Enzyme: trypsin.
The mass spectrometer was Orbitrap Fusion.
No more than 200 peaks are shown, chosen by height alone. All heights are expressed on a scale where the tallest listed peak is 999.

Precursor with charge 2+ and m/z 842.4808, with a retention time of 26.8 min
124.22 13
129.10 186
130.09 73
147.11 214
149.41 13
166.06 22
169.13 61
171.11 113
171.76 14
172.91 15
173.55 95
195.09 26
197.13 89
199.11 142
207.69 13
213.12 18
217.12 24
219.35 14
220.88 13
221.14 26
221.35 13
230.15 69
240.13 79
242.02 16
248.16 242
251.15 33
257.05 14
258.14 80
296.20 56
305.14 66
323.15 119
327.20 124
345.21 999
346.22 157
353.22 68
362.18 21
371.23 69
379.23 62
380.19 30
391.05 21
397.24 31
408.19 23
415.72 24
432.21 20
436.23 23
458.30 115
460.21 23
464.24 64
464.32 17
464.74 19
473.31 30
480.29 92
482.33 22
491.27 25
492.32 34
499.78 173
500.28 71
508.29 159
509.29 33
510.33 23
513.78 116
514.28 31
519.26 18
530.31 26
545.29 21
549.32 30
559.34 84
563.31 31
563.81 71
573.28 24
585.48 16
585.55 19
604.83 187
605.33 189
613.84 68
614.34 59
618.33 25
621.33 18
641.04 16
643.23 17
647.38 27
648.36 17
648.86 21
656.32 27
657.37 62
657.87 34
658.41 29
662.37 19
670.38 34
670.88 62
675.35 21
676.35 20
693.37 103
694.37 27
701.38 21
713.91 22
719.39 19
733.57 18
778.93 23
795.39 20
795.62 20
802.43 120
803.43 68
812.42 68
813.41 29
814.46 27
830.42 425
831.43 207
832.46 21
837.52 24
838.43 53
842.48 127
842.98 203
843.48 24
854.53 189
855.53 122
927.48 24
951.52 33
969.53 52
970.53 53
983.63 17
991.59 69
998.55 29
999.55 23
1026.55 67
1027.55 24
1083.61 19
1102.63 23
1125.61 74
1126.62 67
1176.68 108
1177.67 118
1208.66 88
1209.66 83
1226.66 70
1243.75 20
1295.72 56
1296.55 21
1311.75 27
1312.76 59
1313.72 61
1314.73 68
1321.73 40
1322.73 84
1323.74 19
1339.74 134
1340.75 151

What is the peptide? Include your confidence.
- KEIHGQHPVVTLPTK (confidence 0.99)

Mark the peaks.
{"129.10": "y1-H2O", "130.09": "y1-NH3", "147.11": "y1", "169.13": "int PV-CO", "171.11": "int PT-CO", "195.09": "int HG", "197.13": "int PV", "199.11": "int PT", "230.15": "a2", "240.13": "b2-H2O", "248.16": "y2", "251.15": "int IH", "258.14": "b2", "296.20": "int PVV", "323.15": "int HGQ", "327.20": "y3-H2O", "345.21": "y3", "346.22": "y3+i", "353.22": "b3-H2O", "362.18": "int EIH-H2O", "371.23": "b3", "380.19": "int EIH", "397.24": "int PVVT", "415.72": "b7(2+)", "436.23": "int IHGQ", "458.30": "y4", "460.21": "int HGQH", "464.24": "b8(2+)", "464.74": "b8(2+)+i", "480.29": "a4", "508.29": "b4", "509.29": "b4+i", "510.33": "int PVVTL", "513.78": "b9(2+)", "514.28": "b9(2+)+i", "559.34": "y5", "563.31": "b10(2+)", "604.83": "b11-H2O(2+)", "605.33": "b11-H2O(2+)+i", "613.84": "b11(2+)", "614.34": "b11(2+)+i", "648.36": "y12-H2O(2+)", "648.86": "y12-H2O(2+)+i", "657.37": "y12(2+)", "657.87": "y12(2+)+i", "658.41": "y6", "670.38": "b12(2+)", "675.35": "b6-H2O", "693.37": "b6", "694.37": "b6+i", "713.91": "y13(2+)", "802.43": "a7", "803.43": "a7+i", "812.42": "b7-H2O", "830.42": "b7", "831.43": "b7+i", "842.48": "precursor(2+)", "842.98": "precursor(2+)+i", "843.48": "precursor(2+)+2i", "854.53": "y8", "855.53": "y8+i", "927.48": "b8", "991.59": "y9", "998.55": "a9", "999.55": "a9+i", "1026.55": "b9", "1027.55": "b9+i", "1102.63": "y10-NH3", "1125.61": "b10", "1126.62": "b10+i", "1176.68": "y11", "1177.67": "y11+i", "1208.66": "b11-H2O", "1209.66": "b11-H2O+i", "1226.66": "b11", "1295.72": "y12-H2O", "1311.75": "a12", "1313.72": "y12", "1314.73": "y12+i", "1321.73": "b12-H2O", "1339.74": "b12", "1340.75": "b12+i"}